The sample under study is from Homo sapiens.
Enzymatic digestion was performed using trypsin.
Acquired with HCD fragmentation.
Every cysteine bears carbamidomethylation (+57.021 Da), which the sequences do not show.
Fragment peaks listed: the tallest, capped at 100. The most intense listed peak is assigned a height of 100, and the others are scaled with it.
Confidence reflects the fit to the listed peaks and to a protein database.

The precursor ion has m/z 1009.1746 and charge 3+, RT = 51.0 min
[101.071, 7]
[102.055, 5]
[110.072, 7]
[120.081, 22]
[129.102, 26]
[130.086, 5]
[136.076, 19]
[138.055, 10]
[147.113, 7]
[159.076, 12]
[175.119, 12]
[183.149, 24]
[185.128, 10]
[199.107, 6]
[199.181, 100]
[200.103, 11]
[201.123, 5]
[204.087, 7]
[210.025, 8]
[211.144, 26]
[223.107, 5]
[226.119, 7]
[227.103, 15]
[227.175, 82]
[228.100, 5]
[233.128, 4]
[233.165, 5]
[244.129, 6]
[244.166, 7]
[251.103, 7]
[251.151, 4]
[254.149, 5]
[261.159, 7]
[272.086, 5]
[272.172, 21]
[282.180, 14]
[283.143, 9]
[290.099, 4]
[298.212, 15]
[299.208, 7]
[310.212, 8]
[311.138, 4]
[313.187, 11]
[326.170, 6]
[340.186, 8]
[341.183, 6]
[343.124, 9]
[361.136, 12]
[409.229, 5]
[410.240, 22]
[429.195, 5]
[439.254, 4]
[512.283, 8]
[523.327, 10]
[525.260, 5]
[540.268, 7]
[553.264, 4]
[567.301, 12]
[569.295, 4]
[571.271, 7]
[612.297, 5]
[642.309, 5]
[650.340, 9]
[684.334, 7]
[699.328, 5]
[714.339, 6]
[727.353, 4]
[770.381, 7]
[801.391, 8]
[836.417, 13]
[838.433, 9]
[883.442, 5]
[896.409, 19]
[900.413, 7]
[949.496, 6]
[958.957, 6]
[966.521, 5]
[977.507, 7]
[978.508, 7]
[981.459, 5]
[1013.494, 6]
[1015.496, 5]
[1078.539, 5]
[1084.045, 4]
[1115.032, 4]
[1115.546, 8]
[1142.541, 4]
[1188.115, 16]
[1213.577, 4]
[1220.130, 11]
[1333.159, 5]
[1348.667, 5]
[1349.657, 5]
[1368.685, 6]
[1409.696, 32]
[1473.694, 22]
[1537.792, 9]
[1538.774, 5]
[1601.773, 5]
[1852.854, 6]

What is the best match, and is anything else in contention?
- LLASSDPLAQIAEDKPYAELWM(ox)GTHPR | 0.99

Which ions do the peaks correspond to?
Q immonium (101.071) | E immonium (102.055) | H immonium (110.072) | Y immonium (136.076) | y1 (175.119) | a2 (199.181) | b2 (227.175) | int(SSD-H2O) (272.086) | y2 (272.172) | int(PLA) (282.180) | int(SSD) (290.099) | b3 (298.212) | int(LAQ) (313.187) | int(DPL) (326.170) | int(DKP) (341.183) | int(ASSD) (361.136) | y3 (409.229) | int(PLAQ) (410.240) | int(IAED) (429.195) | int(PLAQI) (523.327) | y5 (567.301) | b6-H2O (569.295) | y6-CH4SO (650.340) | y6 (714.339) | y13^2 (801.391) | y7-CH4SO (836.417) | y7 (900.413) | y8-CH4SO (949.496) | y16^2 (958.957) | y8 (1013.494) | y17^2 (1015.496) | y9-CH4SO (1078.539) | y19^2 (1115.032) | y9 (1142.541) | y21-CH4SO^2 (1188.115) | y10 (1213.577) | y21^2 (1220.130) | b25-H2O^2 (1368.685) | y12-CH4SO (1409.696) | y12 (1473.694) | y13-CH4SO (1537.792) | y13 (1601.773)

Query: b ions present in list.
b2 and b3.